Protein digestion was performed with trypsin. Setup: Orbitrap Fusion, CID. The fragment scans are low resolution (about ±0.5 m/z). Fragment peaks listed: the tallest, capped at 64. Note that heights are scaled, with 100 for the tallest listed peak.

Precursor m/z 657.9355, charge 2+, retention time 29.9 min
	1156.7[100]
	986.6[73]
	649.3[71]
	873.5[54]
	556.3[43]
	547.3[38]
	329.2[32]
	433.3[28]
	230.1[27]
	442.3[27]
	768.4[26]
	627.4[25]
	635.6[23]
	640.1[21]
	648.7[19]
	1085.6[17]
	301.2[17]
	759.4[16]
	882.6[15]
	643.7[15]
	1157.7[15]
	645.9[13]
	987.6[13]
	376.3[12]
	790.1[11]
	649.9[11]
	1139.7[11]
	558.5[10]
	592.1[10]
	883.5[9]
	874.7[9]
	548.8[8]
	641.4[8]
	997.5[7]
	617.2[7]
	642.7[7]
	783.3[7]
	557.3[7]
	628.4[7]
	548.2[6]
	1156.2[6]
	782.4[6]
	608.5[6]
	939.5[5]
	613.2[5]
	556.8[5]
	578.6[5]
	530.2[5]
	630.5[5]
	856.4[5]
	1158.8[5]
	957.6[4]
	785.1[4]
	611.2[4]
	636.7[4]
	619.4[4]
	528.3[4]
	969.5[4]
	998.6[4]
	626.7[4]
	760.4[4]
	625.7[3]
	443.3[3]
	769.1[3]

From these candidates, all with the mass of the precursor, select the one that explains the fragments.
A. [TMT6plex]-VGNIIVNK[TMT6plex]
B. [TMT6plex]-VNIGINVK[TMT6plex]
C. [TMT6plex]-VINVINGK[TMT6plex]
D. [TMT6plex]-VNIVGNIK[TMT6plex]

Answer: C ([TMT6plex]-VINVINGK[TMT6plex]).

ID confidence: near certain, 98%
Peak identities: {"y1+": 376.3, "y2+": 433.3, "y3+": 547.3, "y5+": 759.4, "y6+": 873.5, "y7+": 986.6, "b1+": 329.2, "b2+": 442.3, "b3+": 556.3, "b5+": 768.4, "b6+": 882.6, "b7+": 939.5, "y6-NH3+": 856.4, "a1+": 301.2, "a3+": 528.3, "a4+": 627.4, "precursor-H2O++": 649.3, "b2+ isotope": 443.3, "y3+ isotope": 548.2, "y5+ isotope": 760.4, "y6+ isotope": 874.7, "b6+ isotope": 883.5, "y7+ isotope": 987.6}